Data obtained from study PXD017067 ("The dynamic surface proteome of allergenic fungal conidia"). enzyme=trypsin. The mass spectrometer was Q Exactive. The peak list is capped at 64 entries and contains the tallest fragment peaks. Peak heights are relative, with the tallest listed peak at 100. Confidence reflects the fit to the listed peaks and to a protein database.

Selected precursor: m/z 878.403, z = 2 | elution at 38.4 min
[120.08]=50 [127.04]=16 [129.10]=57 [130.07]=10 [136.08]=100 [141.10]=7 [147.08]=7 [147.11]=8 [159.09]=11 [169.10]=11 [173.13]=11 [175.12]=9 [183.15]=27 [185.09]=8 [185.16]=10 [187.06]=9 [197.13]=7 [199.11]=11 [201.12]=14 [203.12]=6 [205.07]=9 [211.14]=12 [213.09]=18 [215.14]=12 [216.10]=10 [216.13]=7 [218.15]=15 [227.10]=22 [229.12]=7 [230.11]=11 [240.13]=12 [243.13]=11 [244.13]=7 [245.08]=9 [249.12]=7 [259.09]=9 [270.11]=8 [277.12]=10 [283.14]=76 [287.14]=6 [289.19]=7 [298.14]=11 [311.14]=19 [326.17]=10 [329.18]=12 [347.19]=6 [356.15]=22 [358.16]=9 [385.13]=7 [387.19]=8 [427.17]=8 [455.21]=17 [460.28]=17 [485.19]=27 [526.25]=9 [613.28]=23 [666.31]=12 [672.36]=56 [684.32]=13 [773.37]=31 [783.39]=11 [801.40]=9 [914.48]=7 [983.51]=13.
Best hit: YFEGTDELEPDLEAK
Confidence in the match: very high
Other candidates: nothing close
Modified residues: none | Formula: C78H114N16O30 | Monoisotopic mass: 1754.7887 Da | Share of listed intensity explained: 49% | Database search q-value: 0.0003 | Precursor neutral mass: 1754.791 Da | Order taken from the database: Y1-F2, E3-E7, P10-D11
Fragment ions: 120.08 is imm(F); 129.10 is y1-H2O; 136.08 is imm(Y); 147.11 is y1; 201.12 is y2-NH3; 218.15 is y2; 283.14 is a2; 311.14 is b2; 326.17 is internal-PDL; 329.18 is y3-H2O; 347.19 is y3; 358.16 is internal-DEL; 455.21 is internal-LEPD; 460.28 is y4; 526.25 is internal-PDLEA; 672.36 is y6; 783.39 is y7-H2O; 801.40 is y7; 914.48 is y8